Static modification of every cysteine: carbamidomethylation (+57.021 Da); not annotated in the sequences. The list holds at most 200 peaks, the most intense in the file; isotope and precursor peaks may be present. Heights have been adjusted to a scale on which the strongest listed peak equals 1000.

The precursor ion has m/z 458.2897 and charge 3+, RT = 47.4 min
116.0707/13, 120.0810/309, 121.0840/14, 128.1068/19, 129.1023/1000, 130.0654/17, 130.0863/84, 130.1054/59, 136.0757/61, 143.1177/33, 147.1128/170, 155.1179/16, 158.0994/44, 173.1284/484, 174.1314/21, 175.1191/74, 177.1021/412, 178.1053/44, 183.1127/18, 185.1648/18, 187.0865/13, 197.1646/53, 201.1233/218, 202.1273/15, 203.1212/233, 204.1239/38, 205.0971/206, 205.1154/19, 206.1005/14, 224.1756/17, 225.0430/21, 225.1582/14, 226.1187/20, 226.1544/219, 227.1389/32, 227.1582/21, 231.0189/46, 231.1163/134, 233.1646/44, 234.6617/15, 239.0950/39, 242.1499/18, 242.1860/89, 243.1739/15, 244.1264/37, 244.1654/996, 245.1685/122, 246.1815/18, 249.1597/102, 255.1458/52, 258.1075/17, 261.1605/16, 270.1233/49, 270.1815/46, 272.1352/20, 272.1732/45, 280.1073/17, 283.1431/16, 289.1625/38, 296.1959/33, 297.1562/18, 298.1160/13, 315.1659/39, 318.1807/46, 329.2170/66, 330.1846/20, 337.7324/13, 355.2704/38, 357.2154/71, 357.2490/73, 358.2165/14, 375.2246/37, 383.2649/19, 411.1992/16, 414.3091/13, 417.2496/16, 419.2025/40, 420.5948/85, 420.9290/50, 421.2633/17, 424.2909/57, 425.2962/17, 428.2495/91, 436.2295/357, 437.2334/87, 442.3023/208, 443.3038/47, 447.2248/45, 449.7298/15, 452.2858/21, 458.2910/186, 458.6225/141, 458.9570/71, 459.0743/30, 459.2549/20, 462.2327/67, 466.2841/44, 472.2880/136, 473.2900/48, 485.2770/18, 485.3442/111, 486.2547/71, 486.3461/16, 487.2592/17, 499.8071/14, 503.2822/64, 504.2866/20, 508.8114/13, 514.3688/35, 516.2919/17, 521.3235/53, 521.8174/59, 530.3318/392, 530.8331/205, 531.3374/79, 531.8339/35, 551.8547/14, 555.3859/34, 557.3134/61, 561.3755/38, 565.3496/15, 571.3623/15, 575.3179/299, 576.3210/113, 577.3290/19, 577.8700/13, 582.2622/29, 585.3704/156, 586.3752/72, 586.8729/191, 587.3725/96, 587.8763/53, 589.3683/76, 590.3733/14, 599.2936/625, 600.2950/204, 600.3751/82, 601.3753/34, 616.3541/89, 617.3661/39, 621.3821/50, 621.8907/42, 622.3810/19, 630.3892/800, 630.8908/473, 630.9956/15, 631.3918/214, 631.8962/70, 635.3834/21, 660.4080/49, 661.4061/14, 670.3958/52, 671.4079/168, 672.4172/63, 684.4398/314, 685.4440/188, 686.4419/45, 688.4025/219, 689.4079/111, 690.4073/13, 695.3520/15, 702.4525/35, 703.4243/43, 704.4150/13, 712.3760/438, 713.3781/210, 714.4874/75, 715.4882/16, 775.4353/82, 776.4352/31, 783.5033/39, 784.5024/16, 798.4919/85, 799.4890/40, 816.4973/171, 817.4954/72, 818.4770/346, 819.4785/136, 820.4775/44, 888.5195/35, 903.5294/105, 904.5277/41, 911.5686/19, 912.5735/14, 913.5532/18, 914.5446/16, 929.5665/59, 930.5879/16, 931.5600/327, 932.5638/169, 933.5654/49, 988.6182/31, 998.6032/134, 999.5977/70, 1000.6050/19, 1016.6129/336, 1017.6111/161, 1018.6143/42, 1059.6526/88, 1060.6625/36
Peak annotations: 147.1128: y1 +K | 244.1654: y2 +P | 357.2490: y3 +I | 485.3442: y4 +K | 243.1739: y4 2+ | 600.3751: y5 +D | 671.4079: y6 +A | 818.4770: y7 +F | 931.5600: y8 +L | 466.2841: y8 2+ | 1059.6526: y9 +K | 530.3318: y9 2+ | 586.8729: y10 2+ +I | 630.3892: y11 2+ +S | 420.5948: y11 3+ | 201.1233: b2 +IS | 442.3023: b4 +IK | 555.3859: b5 +L | 702.4525: b6 +F | 888.5195: b8 +AD | 1016.6129: b9 +K | 508.8114: b9 2+ | 565.3496: b10 2+ +I | 129.1023: y1-H2O | 130.0863: y1-NH3 | 226.1544: y2-H2O | 227.1389: y2-NH3 | 234.6617: y4-NH3 2+ | 913.5532: y8-H2O | 521.3235: y9-H2O 2+ | 521.8174: y9-NH3 2+ | 577.8700: y10-H2O 2+ | 621.3821: y11-H2O 2+ | 183.1127: b2-H2O | 296.1959: b3-H2O | 424.2909: b4-H2O | 684.4398: b6-H2O | 998.6032: b9-H2O | 499.8071: b9-H2O 2+ | 173.1284: a2 | 414.3091: a4 | 988.6182: a9 | 452.2858: parent-H2O 3+ | 458.2910: parent 3+ | 233.1646: int LF-CO | 242.1860: int IK | 261.1605: int LF | 315.1659: int ADK | 329.2170: int SIK | 355.2704: int IKL | 357.2154: int DKI | 428.2495: int ADKI | 447.2248: int LFAD | 462.2327: int FADK | 120.0810: immonium F | 121.0840: immonium F iso1 | 130.1054: y1-H2O iso1 | 174.1314: a2 iso1 | 202.1273: b2 iso1 | 227.1582: y2-H2O iso1 | 245.1685: y2 iso1 | 358.2165: int DKI iso1 | 420.9290: y11 3+ iso1 | 421.2633: y11 3+ iso2 | 425.2962: b4-H2O iso1 | 443.3038: b4 iso1 | 458.6225: parent 3+ iso1 | 458.9570: parent 3+ iso2 | 486.3461: y4 iso1 | 530.8331: y9 2+ iso1 | 531.3374: y9 2+ iso2 | 531.8339: y9 2+ iso3 | 587.3725: y10 2+ iso1 | 587.8763: y10 2+ iso2 | 601.3753: y5 iso1 | 630.8908: y11 2+ iso1 | 631.3918: y11 2+ iso2 | 631.8962: y11 2+ iso3 | 672.4172: y6 iso1 | 685.4440: b6-H2O iso1 | 686.4419: b6-H2O iso2 | 819.4785: y7 iso1 | 820.4775: y7 iso2 | 932.5638: y8 iso1 | 933.5654: y8 iso2 | 999.5977: b9-H2O iso1 | 1000.6050: b9-H2O iso2 | 1017.6111: b9 iso1 | 1018.6143: b9 iso2 | 1060.6625: y9 iso1
Interpretation: ISIKLFADKIPK
How sure: very strong
PTMs: none | Chemical formula: C66H113N15O16 | Precursor error: -1.2 ppm | Bond coverage: 11 of 11 | Measured neutral mass: 1371.847 Da | Order taken from the database: none

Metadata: Sample from Homo sapiens. Digestion protease: trypsin. Fragmentation method: HCD.